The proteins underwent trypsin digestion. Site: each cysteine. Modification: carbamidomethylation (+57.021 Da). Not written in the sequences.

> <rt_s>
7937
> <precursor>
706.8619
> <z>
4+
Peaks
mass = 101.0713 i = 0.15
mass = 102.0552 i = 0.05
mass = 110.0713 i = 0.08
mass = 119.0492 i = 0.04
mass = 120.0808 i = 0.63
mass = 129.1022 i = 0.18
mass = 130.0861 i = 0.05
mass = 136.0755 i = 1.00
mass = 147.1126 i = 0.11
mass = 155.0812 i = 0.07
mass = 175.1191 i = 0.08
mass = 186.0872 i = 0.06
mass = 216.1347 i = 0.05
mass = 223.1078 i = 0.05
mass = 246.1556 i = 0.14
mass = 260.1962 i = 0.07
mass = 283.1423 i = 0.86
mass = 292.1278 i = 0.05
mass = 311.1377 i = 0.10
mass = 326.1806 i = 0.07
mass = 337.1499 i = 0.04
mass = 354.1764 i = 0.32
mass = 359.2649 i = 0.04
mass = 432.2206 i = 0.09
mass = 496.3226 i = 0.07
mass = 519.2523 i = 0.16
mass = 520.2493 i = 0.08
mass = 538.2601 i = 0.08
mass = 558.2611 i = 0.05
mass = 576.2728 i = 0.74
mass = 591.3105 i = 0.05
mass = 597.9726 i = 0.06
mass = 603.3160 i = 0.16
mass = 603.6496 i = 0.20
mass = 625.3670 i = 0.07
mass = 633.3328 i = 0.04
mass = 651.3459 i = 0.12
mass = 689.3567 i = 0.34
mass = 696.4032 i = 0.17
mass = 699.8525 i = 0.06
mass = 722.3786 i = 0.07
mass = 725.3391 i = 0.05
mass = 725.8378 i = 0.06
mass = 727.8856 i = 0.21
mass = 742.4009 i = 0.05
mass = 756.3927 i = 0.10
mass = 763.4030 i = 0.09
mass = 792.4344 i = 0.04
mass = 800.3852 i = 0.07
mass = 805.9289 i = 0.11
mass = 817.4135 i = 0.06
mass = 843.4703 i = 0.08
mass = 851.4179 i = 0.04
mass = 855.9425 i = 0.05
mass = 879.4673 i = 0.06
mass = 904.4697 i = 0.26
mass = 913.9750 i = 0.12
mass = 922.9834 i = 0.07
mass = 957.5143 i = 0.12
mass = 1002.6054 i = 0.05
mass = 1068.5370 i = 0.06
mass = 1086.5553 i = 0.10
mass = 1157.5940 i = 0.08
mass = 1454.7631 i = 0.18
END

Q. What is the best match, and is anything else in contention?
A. SKDFISLGLQDGHLVFSYQLGSGEAR
Confidence: firm, 99%

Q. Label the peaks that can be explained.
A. 101.07 Imm-Q; 102.06 Imm-E; 110.07 Imm-H; 120.08 Imm-F; 136.08 Imm-Y; 175.12 y1; 216.13 b2; 246.16 y2; 292.13 int(YQ); 432.22 y4; 519.25 y5; 558.26 y6-H2O; 576.27 y6; 591.31 b5; 689.36 y7; 699.85 b13^2; 756.39 b14^2; 800.39 y8-NH3; 805.93 b15^2; 817.41 y8; 879.47 b16^2; 913.98 b17-H2O^2; 922.98 b17^2; 1068.54 b19^2
Likely co-fragmented peptide: FYPGQAPSLAENFAEHVLK (3+, m/z 706.69): 147.11 y1; 260.20 y2; 311.14 b2; 359.26 y3; 496.32 y4; 625.37 y5; 696.40 y6; 843.47 y7; 957.51 y8; 1086.56 y9; 1157.59 y10; 1454.76 y13